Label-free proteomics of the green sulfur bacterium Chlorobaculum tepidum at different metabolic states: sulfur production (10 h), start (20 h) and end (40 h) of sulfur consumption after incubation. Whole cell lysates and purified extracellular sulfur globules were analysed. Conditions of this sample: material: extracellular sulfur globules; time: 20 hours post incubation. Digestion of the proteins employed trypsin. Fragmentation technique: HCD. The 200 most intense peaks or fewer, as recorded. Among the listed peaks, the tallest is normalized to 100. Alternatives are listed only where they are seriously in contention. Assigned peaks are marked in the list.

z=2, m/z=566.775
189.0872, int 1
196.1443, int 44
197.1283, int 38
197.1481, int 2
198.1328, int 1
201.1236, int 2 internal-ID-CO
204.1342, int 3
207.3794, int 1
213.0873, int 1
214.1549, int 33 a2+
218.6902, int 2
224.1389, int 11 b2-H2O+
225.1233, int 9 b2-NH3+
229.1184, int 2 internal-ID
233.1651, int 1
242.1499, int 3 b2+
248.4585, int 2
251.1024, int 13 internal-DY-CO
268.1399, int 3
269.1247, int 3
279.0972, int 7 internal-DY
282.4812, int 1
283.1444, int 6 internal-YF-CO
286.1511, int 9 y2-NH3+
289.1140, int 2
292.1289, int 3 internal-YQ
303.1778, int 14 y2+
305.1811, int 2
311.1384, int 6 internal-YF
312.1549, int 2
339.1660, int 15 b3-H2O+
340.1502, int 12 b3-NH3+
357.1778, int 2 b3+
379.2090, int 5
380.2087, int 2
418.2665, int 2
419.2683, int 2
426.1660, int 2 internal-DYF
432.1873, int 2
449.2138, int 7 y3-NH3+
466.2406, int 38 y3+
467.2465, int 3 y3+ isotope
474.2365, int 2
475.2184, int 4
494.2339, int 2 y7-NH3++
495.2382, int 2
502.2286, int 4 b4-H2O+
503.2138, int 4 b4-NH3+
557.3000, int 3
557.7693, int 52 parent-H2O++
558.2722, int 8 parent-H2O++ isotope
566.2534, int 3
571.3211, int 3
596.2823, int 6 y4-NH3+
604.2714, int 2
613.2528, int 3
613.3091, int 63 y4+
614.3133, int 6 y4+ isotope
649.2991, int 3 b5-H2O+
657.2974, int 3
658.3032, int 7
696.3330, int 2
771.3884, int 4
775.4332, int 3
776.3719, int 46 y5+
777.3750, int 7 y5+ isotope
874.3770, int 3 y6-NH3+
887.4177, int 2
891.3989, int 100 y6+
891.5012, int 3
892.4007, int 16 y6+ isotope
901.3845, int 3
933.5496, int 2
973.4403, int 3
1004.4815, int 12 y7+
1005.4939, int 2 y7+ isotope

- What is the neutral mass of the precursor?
  1131.535 Da = 2 × (m/z − 1.00728).

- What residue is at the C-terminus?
  It is arginine (R).

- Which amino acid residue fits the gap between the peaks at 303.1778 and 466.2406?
  It works out to 163.0628, which fits tyrosine (Y) (residue mass 163.0633).

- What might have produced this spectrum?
  QIDYFYQR [0.99]